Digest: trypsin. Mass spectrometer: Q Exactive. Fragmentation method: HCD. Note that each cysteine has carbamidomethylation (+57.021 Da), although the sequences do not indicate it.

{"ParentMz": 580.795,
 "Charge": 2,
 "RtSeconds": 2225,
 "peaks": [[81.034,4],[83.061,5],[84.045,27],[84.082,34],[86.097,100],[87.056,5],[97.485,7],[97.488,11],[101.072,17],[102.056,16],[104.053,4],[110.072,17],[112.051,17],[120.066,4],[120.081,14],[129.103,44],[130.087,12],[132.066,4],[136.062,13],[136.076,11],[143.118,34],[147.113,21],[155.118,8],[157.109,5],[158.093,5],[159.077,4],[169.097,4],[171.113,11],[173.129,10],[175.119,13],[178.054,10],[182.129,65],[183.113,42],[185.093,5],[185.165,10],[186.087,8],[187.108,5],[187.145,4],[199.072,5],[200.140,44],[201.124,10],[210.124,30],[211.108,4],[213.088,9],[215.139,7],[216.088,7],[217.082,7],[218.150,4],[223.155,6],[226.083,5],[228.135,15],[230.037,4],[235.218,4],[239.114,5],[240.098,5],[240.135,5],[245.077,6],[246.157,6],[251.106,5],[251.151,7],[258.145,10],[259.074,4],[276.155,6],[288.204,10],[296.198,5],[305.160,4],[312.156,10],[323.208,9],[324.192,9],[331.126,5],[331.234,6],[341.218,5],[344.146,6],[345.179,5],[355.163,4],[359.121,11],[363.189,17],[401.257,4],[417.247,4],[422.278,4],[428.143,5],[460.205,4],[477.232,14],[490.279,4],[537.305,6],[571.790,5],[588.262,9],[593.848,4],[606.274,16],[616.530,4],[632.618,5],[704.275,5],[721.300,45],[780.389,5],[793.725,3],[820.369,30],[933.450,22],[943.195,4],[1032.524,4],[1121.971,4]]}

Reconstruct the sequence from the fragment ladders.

Precursor record: m/z 580.795 | charge 2+ | neutral mass 1159.575 Da.

With water plus a proton (19.018) as the starting point, the y ladder from the C-terminus reads:
y1 147.113: +128.095 = K
y2 276.155: +129.042 = E
y3 363.189: +87.034 = S
y4 477.232: +114.043 = N
y5 606.274: +129.042 = E
y6 721.300: +115.026 = D
y7 820.369: +99.069 = V
y8 933.450: +113.081 = L/I
y9 1032.524: +99.074 = V
MH+ - last y ion: 128.06 = Q

Stepping through the b ions from the N-terminus, beginning from a proton (1.007):
b2 228.135: +227.128 = possibly A + R, or L/I + N, or Q + V
b3 341.218: +113.083 = L/I

The peptide QVLVDENSEK is the match, with a theoretical mass of 1159.572 Da. The mass differences alone cannot distinguish L from I.

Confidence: 99%
Fragment ions: 84.045 imm(E-H2O); 84.082 imm(K-NH3); 86.097 imm(L/I); 87.056 imm(N); 101.072 a1; 102.056 imm(E); 129.103 y1-H2O; 130.087 y1-NH3; 147.113 y1; 199.072 int(SE-H2O); 200.140 a2; 210.124 b2-H2O; 211.108 b2-NH3; 217.082 int(SE); 228.135 b2; 245.077 int(DE); 258.145 y2-H2O; 276.155 y2; 323.208 b3-H2O; 324.192 b3-NH3; 331.126 int(ENS); 341.218 b3; 344.146 int(VDE); 345.179 y3-H2O; 359.121 int(DEN); 363.189 y3; 422.278 b4-H2O; 460.205 y4-NH3; 477.232 y4; 537.305 b5-H2O; 571.790 precursor-H2O²⁺; 588.262 y5-H2O; 606.274 y5; 704.275 y6-NH3; 721.300 y6; 780.389 b7-H2O; 820.369 y7; 933.450 y8; 1032.524 y9